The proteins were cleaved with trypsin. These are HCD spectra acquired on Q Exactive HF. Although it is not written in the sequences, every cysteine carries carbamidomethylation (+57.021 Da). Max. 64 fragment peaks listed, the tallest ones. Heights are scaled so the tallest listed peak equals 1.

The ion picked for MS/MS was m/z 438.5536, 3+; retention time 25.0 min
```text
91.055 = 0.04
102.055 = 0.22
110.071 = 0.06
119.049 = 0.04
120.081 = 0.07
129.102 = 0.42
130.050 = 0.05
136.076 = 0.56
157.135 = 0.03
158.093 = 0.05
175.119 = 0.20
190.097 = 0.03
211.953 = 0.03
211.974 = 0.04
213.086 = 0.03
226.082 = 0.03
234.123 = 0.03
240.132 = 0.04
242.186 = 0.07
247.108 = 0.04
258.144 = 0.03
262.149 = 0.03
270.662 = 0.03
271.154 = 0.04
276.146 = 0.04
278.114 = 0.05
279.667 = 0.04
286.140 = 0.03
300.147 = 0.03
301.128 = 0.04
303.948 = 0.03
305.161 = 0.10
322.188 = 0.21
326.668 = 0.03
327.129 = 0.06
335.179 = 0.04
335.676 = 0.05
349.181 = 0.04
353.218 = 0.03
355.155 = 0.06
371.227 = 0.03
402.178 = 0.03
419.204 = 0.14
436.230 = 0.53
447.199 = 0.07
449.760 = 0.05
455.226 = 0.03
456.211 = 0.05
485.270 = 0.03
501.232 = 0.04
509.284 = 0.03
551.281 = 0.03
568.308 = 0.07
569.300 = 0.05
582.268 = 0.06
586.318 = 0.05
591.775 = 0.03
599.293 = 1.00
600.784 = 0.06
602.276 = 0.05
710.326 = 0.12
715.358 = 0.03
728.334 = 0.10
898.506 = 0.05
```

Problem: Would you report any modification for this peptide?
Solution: No.

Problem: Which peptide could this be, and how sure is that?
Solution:
1) LKENTEYNFR: firm, 99%

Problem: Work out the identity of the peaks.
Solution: 599.293 -> y4 | 136.076 -> immonium Y | 436.230 -> y3 | 102.055 -> immonium E | 322.188 -> y2 | 175.119 -> y1 | 419.204 -> y3-NH3 | 710.326 -> y5-H2O | 305.161 -> y2-NH3 | 728.334 -> y5 | 120.081 -> immonium F | 568.308 -> b5-H2O | 242.186 -> b2 | 582.268 -> y4-NH3 | 600.784 -> y9++ | 586.318 -> b5 | 158.093 -> y1-NH3 | 278.114 -> YN internal | 240.132 -> KE-H2O internal | 349.181 -> b6-H2O++ | 715.358 -> b6 | 300.147 -> y4++ | 258.144 -> KE internal | 371.227 -> b3 | 485.270 -> b4 | 591.775 -> y9-H2O++ | 353.218 -> b3-H2O